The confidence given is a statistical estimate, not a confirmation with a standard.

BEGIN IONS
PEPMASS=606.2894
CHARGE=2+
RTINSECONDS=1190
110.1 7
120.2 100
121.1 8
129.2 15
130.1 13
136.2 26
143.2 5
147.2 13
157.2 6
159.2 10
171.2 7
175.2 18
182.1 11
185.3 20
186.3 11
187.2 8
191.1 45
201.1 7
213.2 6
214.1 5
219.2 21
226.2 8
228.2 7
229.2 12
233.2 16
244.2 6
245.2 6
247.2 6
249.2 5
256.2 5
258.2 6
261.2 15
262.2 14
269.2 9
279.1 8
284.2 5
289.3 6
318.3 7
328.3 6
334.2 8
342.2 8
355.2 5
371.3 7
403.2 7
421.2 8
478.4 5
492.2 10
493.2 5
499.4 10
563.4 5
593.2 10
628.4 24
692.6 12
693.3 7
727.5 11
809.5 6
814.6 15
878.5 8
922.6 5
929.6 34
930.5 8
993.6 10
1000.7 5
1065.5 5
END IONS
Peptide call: FADSVEQLM[Oxidation]R [confident, 99%]
Modified residues: oxidation on M9 | Molecular formula: C51H82N14O18S | Calculated monoisotopic mass: 1210.5652 Da | Cleavages seen: 6 of 9 | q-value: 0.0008 | Source protein: Heat shock protein 83 (412150, A0A7M7R608) | Taxon: Apis mellifera | Cleavage: one end was not made by the enzyme | Order taken from the database: F1-A2, Q7-M9
Annotation: 175.2 [y1+], 563.4 [y4+], 692.6 [y5+], 878.5 [y7+], 993.6 [y8+], 219.2 [b2+], 334.2 [b3+], 421.2 [b4+], 157.2 [y1-H2O+], 201.1 [b2-H2O+], 403.2 [b4-H2O+], 191.1 [a2+]

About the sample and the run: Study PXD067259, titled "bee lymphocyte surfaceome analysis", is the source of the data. This sample is of Apis mellifera origin. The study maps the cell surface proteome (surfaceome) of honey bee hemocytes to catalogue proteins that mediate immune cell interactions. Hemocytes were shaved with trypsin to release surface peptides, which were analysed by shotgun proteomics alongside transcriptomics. Conditions of this sample: material: hemocytes; extract: cell-surface tryptic shaving peptides. The sample was digested using trypsin. The mass spectrometer used was Orbitrap Exploris 240, with HCD as the fragmentation method. Low-resolution MS/MS; allow 0.5 m/z on fragment masses.